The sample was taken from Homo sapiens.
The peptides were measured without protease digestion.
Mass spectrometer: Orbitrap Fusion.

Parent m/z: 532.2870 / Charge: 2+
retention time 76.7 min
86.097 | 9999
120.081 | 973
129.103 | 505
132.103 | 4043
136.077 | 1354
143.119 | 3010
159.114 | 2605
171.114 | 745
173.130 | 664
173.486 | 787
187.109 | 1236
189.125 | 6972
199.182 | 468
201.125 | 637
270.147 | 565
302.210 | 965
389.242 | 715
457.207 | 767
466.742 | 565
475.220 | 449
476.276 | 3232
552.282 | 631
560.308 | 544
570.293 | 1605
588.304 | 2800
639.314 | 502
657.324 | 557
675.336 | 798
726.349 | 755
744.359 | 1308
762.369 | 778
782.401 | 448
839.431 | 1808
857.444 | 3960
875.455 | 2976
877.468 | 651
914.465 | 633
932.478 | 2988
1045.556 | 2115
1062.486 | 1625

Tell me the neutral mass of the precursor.
Multiplying (m/z − 1.00728) by 2 gives a neutral mass of 1062.559 Da.

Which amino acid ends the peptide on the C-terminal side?
Leucine or isoleucine [L/I].

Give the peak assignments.
y1+ +L = 132.103, y2+ +G = 189.125, y3+ +I = 302.210, y4+ +S = 389.242, y5+ +S = 476.276, y10+ = 877.468, b2+ +SV = 187.109, b6+ = 475.220, b7+ +I = 588.304, b8+ +S = 675.336, b9+ +S = 762.369, b10+ +I = 875.455, b11+ +G = 932.478, y2-H2O+ = 171.114, b6-H2O+ = 457.207, b7-H2O+ = 570.293, b8-H2O+ = 657.324, b9-H2O+ = 744.359, b10-H2O+ = 857.444, b11-H2O+ = 914.465, a2+ = 159.114, a7+ = 560.308, internal IS-CO = 173.130, internal IS = 201.125, imm. L/I = 86.097

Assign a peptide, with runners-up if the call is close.
1. SVGSSGISSIGL (prob. 99%)

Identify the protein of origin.
Gamma-tubulin complex component 3 (TUBGCP3, Q96CW5), residues 156 to 167.

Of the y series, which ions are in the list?
y1, y2, y3, y4, y5 and y10.

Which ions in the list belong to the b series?
b2, b6, b7, b8, b9, b10 and b11.

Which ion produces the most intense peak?
The peak at m/z 86.097 is the ion imm. L/I, which here means the immonium ion of leucine or isoleucine.